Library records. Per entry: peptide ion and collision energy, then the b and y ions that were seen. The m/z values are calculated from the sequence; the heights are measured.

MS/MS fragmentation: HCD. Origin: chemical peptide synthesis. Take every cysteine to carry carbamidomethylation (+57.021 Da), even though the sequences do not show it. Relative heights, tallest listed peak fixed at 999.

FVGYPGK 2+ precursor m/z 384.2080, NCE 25
147.113 | 120 = y1
204.134 | 50 = y2
247.144 | 133 = b2
301.187 | 999 = y3
304.166 | 25 = b3
310.674 | 12 = y6^2
464.250 | 29 = y4
521.272 | 888 = y5
620.340 | 239 = y6

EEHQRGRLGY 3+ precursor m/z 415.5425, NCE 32
182.081 | 198 = y1
239.103 | 111 = y2
361.209 | 149 = y6^2
425.238 | 952 = y7^2
447.220 | 19 = b7^2
493.768 | 999 = y8^2
508.288 | 23 = y4
532.273 | 183 = b9^2
558.289 | 394 = y9^2
565.309 | 169 = y5

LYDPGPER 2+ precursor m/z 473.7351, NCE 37
175.119 | 144 = y1
229.622 | 4 = y4^2
277.155 | 40 = b2
278.148 | 83 = y5^2
304.162 | 5 = y2
392.182 | 18 = b3
401.214 | 45 = y3
417.193 | 8 = y7^2
458.236 | 118 = y4
555.289 | 999 = y5
670.315 | 39 = y6
833.379 | 16 = y7

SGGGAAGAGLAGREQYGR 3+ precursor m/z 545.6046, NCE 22
145.061 | 131 = b2
202.082 | 65 = b3
259.104 | 78 = b4
330.141 | 215 = b5
401.178 | 135 = b6
404.707 | 6 = y6^2
433.217 | 37 = y7^2
458.199 | 11 = b7
468.736 | 40 = y8^2
523.262 | 13 = y4
525.278 | 30 = y9^2
529.237 | 29 = b8
553.789 | 223 = y10^2
589.307 | 129 = y11^2
617.818 | 907 = y12^2
652.305 | 16 = y5
653.337 | 999 = y13^2
688.855 | 217 = y14^2
717.366 | 182 = y15^2
745.877 | 373 = y16^2
774.387 | 91 = y17^2

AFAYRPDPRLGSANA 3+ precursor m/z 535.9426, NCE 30
204.098 | 99 = y2
219.113 | 335 = b2
290.150 | 38 = b3
393.217 | 44 = y8^2
609.314 | 37 = b5
658.839 | 189 = y12^2
666.346 | 161 = b12^2
688.374 | 129 = y7
694.357 | 956 = y13^2
701.865 | 525 = b13^2
758.886 | 552 = b14^2
767.892 | 116 = y14^2
785.426 | 449 = y8
821.394 | 999 = b7

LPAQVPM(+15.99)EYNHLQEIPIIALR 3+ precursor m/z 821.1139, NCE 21
175.119 | 27 = y1
211.144 | 103 = b2
282.181 | 66 = b3
341.734 | 10 = y6^2
359.240 | 19 = y3
410.240 | 159 = b4
472.324 | 10 = y4
509.308 | 540 = b5
583.369 | 10 = y10^2
648.806 | 151 = b11^2
651.898 | 40 = y11^2
682.461 | 291 = y6
705.348 | 266 = b12^2
708.920 | 29 = y12^2
769.377 | 132 = b13^2
790.451 | 45 = y13^2
795.545 | 66 = y7
833.898 | 172 = b14^2
854.973 | 15 = y14^2
882.439 | 20 = b8
890.440 | 215 = b15^2
924.588 | 77 = y8
977.017 | 999 = y16^2
1026.551 | 163 = y17^2
1052.646 | 156 = y9
1087.569 | 12 = b19^2
1090.580 | 67 = y18^2
1126.099 | 134 = y19^2
1159.545 | 15 = b10
1165.730 | 51 = y10
1174.625 | 13 = y20^2
1296.604 | 12 = b11

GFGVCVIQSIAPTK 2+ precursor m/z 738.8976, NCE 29
147.113 | 666 = y1
205.097 | 278 = b2
248.160 | 81 = y2
262.119 | 743 = b3
345.213 | 770 = y3
361.187 | 221 = b4
416.250 | 581 = y4
521.218 | 90 = b5
558.808 | 165 = y10^2
616.366 | 352 = y6
620.286 | 130 = b6
710.387 | 136 = y13^2
733.370 | 191 = b7
744.425 | 589 = y7
857.509 | 869 = y8
956.578 | 451 = y9
1116.608 | 999 = y10
1272.698 | 155 = y12

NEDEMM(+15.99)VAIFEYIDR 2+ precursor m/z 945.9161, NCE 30
175.119 | 145 = y1
244.093 | 230 = b2
290.146 | 105 = y2
359.120 | 145 = b3
403.230 | 79 = y3
488.162 | 210 = b4
566.293 | 229 = y4
619.203 | 75 = b5
695.336 | 140 = y5
766.238 | 82 = b6
842.404 | 682 = y6
865.307 | 32 = b7
936.344 | 66 = b8
955.488 | 458 = y7
1026.526 | 999 = y8
1125.594 | 463 = y9
1272.629 | 218 = y10
1403.670 | 158 = y11
1532.712 | 30 = y12

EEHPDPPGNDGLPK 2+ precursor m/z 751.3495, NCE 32
147.113 | 74 = y1
244.166 | 688 = y2
396.151 | 485 = b3
414.271 | 88 = y4
447.738 | 112 = y9^2
553.777 | 33 = y11^2
608.231 | 283 = b5
622.307 | 81 = y12^2
686.828 | 8 = y13^2
700.362 | 35 = y7
705.284 | 14 = b6
797.415 | 89 = y8
859.358 | 10 = b8
894.468 | 999 = y9
973.401 | 9 = b9
1009.495 | 22 = y10
1088.428 | 33 = b10
1106.548 | 209 = y11
1145.449 | 84 = b11
1258.533 | 139 = b12